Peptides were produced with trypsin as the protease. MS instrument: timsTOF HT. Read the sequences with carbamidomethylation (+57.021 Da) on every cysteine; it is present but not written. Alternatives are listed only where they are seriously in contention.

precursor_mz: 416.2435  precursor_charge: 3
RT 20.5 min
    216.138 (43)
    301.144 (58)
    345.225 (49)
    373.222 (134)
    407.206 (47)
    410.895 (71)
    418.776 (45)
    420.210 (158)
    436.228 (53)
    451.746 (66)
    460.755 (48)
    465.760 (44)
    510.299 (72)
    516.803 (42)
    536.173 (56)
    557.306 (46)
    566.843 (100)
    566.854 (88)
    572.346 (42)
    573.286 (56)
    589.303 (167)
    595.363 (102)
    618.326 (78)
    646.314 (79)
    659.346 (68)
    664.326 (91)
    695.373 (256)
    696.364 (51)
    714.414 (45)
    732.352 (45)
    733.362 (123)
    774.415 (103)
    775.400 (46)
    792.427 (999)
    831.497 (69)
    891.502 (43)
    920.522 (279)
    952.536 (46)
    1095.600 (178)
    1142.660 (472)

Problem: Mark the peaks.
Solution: 373.22 is int. KPF, 420.21 is y4, 510.30 is y9²⁺, 566.84 is y10²⁺, 589.30 is int. PFKSE, 695.37 is y6, 774.42 is y7-H2O, 775.40 is y7-NH3, 792.43 is y7, 920.52 is y8

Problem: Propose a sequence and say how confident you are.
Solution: NLVKPFKSEGK (confident)

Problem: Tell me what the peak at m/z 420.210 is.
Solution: The peak at m/z 420.210 is assigned to y4, which represents the last 4 residues (SEGK), charge 1+.

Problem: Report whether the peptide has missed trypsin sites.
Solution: Missed cleavage count: 1; located after K7.

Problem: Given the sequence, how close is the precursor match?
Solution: By calculation the m/z is 416.2433, which means an error of +0.4 ppm.